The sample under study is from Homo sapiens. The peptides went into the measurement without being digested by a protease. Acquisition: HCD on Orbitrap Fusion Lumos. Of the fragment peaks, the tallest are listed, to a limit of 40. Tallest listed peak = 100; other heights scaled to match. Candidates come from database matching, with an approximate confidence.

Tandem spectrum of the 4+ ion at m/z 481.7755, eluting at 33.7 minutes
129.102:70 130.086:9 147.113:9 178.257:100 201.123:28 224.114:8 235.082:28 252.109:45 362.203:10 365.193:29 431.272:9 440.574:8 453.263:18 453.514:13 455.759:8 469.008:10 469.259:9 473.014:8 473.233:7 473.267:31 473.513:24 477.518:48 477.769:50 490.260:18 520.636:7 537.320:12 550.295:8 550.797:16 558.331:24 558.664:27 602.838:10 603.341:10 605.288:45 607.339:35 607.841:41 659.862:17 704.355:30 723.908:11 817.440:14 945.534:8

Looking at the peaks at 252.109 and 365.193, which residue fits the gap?
The spacing comes out at 113.084. That corresponds to leucine or isoleucine (L/I), residue mass 113.084.

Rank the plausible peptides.
1. NHLLKNMKKIVDQNTK - very strong

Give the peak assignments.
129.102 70 y1-H2O
130.086 9 y1-NH3
147.113 9 y1
178.257 100 ?
201.123 28 ?
224.114 8 a2
235.082 28 b2-NH3
252.109 45 b2
362.203 10 y3
365.193 29 b3
431.272 9 ?
440.574 8 ?
453.263 18 y15++++
453.514 13 y15++++ M+1
455.759 8 ?
469.008 10 ?
469.259 9 ?
473.014 8 ?
473.233 7 y4-NH3
473.267 31 y8++
473.513 24 ?
477.518 48 precursor-NH3++++
477.769 50 precursor-NH3++++ M+1
490.260 18 y4
520.636 7 y13+++
537.320 12 y9++
550.295 8 ?
550.797 16 ?
558.331 24 y14+++
558.664 27 y14+++ M+1
602.838 10 y10++
603.341 10 y10++ M+1
605.288 45 y5
607.339 35 ?
607.841 41 ?
659.862 17 y11++
704.355 30 y6
723.908 11 y12++
817.440 14 y7
945.534 8 y8